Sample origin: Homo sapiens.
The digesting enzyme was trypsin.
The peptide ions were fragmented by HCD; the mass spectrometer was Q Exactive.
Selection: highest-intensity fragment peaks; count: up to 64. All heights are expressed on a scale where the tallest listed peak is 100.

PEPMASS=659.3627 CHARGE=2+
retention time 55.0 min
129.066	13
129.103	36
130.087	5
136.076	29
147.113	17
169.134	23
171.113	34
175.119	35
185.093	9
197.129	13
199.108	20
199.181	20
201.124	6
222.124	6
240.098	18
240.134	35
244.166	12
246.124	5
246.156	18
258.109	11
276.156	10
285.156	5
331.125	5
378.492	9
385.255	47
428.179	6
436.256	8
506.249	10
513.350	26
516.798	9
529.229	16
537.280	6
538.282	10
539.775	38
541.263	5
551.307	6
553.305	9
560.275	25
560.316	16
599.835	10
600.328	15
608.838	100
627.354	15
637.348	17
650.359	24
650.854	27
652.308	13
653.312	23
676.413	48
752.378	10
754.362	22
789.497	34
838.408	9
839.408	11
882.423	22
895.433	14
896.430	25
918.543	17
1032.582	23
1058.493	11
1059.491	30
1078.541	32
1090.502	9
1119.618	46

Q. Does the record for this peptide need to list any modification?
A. No modifications to list.

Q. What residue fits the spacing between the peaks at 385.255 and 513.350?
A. Difference 128.095, in line with lysine (K) (residue mass 128.095).

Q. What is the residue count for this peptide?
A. Number of residues: 11.

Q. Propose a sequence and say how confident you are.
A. TPSNELYKPLR
Estimated confidence: 99%
Could also be: none

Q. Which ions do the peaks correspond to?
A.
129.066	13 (unknown)
129.103	36 (unknown)
130.087	5 (unknown)
136.076	29 (imm. Y)
147.113	17 (unknown)
169.134	23 (unknown)
171.113	34 (a2)
175.119	35 (y1)
185.093	9 (int(PS))
197.129	13 (unknown)
199.108	20 (b2)
199.181	20 (unknown)
201.124	6 (unknown)
222.124	6 (unknown)
240.098	18 (unknown)
240.134	35 (unknown)
244.166	12 (unknown)
246.124	5 (unknown)
246.156	18 (unknown)
258.109	11 (unknown)
276.156	10 (unknown)
285.156	5 (unknown)
331.125	5 (int(SNE))
378.492	9 (unknown)
385.255	47 (y3)
428.179	6 (int(PSNE))
436.256	8 (unknown)
506.249	10 (unknown)
513.350	26 (y4)
516.798	9 (y8++)
529.229	16 (b5)
537.280	6 (unknown)
538.282	10 (unknown)
539.775	38 (unknown)
541.263	5 (int(PSNEL))
551.307	6 (y9-H2O++)
553.305	9 (unknown)
560.275	25 (unknown)
560.316	16 (y9++)
599.835	10 (y10-H2O++)
600.328	15 (y10-NH3++)
608.838	100 (y10++)
627.354	15 (unknown)
637.348	17 (unknown)
650.359	24 (parent-H2O++)
650.854	27 (parent-NH3++)
652.308	13 (unknown)
653.312	23 (unknown)
676.413	48 (y5)
752.378	10 (unknown)
754.362	22 (unknown)
789.497	34 (y6)
838.408	9 (unknown)
839.408	11 (unknown)
882.423	22 (unknown)
895.433	14 (unknown)
896.430	25 (unknown)
918.543	17 (y7)
1032.582	23 (y8)
1058.493	11 (unknown)
1059.491	30 (unknown)
1078.541	32 (unknown)
1090.502	9 (unknown)
1119.618	46 (y9)

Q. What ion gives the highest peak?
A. Ion: y10++. m/z: 608.838. Corresponds to the last 10 residues (PSNELYKPLR), charge 2+.

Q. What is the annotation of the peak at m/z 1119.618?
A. That peak, m/z 1119.618, is y9: the last 9 residues (SNELYKPLR), charge 1+.

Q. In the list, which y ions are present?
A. y1, y3, y4, y5, y6, y7, y8, y9 and y10.